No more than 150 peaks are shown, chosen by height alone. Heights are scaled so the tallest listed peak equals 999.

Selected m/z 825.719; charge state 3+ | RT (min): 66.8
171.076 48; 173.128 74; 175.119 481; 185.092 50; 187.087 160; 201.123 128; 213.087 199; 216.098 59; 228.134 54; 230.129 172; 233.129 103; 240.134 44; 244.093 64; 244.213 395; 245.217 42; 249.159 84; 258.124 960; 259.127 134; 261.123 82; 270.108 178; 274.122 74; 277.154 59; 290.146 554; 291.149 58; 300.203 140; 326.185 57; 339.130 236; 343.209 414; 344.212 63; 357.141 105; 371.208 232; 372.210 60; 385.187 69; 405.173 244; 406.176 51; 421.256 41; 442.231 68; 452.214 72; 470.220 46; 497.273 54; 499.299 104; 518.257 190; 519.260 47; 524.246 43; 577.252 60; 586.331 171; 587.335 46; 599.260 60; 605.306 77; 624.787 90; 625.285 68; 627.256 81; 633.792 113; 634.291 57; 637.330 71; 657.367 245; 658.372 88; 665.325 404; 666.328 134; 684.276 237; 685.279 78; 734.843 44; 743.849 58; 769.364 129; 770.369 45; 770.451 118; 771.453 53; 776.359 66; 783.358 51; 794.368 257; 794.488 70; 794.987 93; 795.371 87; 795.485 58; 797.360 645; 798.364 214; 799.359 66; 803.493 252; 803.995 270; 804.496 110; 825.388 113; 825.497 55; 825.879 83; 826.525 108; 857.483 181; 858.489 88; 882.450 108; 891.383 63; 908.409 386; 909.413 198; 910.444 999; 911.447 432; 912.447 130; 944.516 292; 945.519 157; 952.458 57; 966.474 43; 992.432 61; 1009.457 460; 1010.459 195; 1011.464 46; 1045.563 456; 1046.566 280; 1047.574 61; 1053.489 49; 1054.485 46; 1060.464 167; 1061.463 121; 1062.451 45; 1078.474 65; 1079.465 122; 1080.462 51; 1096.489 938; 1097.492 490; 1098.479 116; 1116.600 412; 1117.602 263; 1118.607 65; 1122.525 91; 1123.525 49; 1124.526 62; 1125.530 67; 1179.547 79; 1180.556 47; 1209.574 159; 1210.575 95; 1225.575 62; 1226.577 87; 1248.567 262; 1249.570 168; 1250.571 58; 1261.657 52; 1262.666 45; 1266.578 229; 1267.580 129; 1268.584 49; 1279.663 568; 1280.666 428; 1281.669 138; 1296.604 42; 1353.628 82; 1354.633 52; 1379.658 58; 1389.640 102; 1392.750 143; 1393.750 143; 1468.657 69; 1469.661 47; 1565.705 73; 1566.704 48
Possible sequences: {"IC[Carbamidomethyl]SEHGILPDGSLSTNEFIDDR": "high"}
Elemental formula: C104H163N29O39S; Calculated mass: 2474.1384 Da; Explained intensity: 53%; Bond coverage: 18 of 21; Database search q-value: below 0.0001; Protein: Tubulin gamma chain (G-TUB, P54401); Taxon: Entamoeba histolytica; Neutral mass: 2474.135 Da; Residues the ladder does not order: I1-C2, S3-H5
Peaks accounted for: 173.13 (internal SL-CO), 175.12 (y1), 185.09 (internal PD-CO), 201.12 (internal SL), 213.09 (internal PD), 216.10 (internal TN), 244.09 (internal NE), 270.11 (internal PDG), 274.12 (b2), 290.15 (y2), 291.15 (y2 13C), 357.14 (internal PDGS), 405.17 (y3), 406.18 (y3 13C), 421.26 (internal HGIL), 518.26 (y4), 519.26 (y4 13C), 599.26 (a5), 624.79 (b12-H2O++), 625.29 (b12-H2O++ 13C), 627.26 (b5), 633.79 (b12++), 634.29 (b12++ 13C), 665.33 (y5), 666.33 (y5 13C), 684.28 (b6), 685.28 (b6 13C), 769.36 (a7), 770.37 (a7 13C), 776.36 (y6-H2O), 783.36 (y14++), 794.37 (y6), 795.37 (y6 13C), 797.36 (b7), 798.36 (b7 13C), 882.45 (a8), 891.38 (y7-NH3), 908.41 (y7), 909.41 (y7 13C), 910.44 (b8), 911.45 (b8 13C), 912.45 (b8 13C2), 992.43 (y8-NH3), 1009.46 (y8), 1010.46 (y8 13C), 1011.46 (y8 13C2), 1078.47 (y9-H2O), 1079.47 (y9-NH3), 1080.46 (y9-NH3 13C), 1096.49 (y9), 1097.49 (y9 13C), 1122.53 (b10), 1123.53 (b10 13C), 1124.53 (b10 13C2), 1125.53 (b10 13C3), 1179.55 (b11), 1180.56 (b11 13C), 1209.57 (y10), 1210.58 (y10 13C), 1248.57 (b12-H2O), 1249.57 (b12-H2O 13C), 1250.57 (b12-H2O 13C2), 1266.58 (b12), 1267.58 (b12 13C), 1268.58 (b12 13C2), 1296.60 (y11), 1353.63 (y12), 1354.63 (y12 13C), 1379.66 (b13), 1468.66 (y13), 1469.66 (y13 13C), 1565.71 (y14), 1566.70 (y14 13C)

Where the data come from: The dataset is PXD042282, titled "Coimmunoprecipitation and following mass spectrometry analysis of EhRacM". The sample is from Entamoeba histolytica HM-1:IMSS. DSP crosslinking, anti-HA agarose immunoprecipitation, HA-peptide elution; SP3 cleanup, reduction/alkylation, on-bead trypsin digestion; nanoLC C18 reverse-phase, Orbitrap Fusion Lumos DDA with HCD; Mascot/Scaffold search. Sample details: strain: HM-1:IMSS; material: trophozoites; genotype: empty vector (pEhEx-HA mock); treatment: DSP crosslinking; medium: BIS medium; extract: anti-HA co-immunoprecipitation eluate. The sample was digested using trypsin. Note that the instrument was Orbitrap Fusion Lumos.